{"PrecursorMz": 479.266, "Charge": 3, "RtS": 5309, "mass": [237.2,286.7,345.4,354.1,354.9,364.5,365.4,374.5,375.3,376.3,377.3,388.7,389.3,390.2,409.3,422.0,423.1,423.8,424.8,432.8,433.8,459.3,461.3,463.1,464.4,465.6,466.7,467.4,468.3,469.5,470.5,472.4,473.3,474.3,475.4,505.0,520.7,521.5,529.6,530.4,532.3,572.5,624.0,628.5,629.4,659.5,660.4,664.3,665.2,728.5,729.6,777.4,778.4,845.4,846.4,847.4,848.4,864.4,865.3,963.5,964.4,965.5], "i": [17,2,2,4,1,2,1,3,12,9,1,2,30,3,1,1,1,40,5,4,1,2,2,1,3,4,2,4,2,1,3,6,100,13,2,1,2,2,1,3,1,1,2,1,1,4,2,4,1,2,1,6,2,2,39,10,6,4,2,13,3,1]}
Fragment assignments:
473.3: y(2)
423.8: b(6)-18^2
846.4: b(6)-18
389.3: b(5)^2
237.2: y(2)^2
963.5: b(7)
474.3: y(2) M+1
847.4: b(6)-18 M+1
376.3: y(1)
777.4: b(5)
659.5: y(4)
432.8: b(6)^2
864.4: b(6)
664.3: b(4)
964.4: b(7) M+1
660.4: y(4) M+1
865.3: b(6) M+1
778.4: b(5) M+1
377.3: y(1) M+1
665.2: b(4) M+1
Sequence: [+229.1629]-GDM[+15.9949]DISVPK[+229.1629] [0.98]
Modified residues: a TMT 6/10/11-plex tag on the N-terminus, oxidation on M3 and a TMT 6/10/11-plex tag on K9; Share of listed intensity explained: 74%; Backbone bonds with an ion: 5 of 8; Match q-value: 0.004; Protein match: Neuroblast differentiation-associated protein AHNAK (AHNAK, Q09666); Protein's organism: Homo sapiens; Order not shown by the fragments: G1-D4

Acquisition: Sample organism: Homo sapiens. Proteins were subjected to digestion with trypsin. Instrument and fragmentation method: Orbitrap Fusion, CID. Low-resolution MS/MS; allow 0.5 m/z on fragment masses.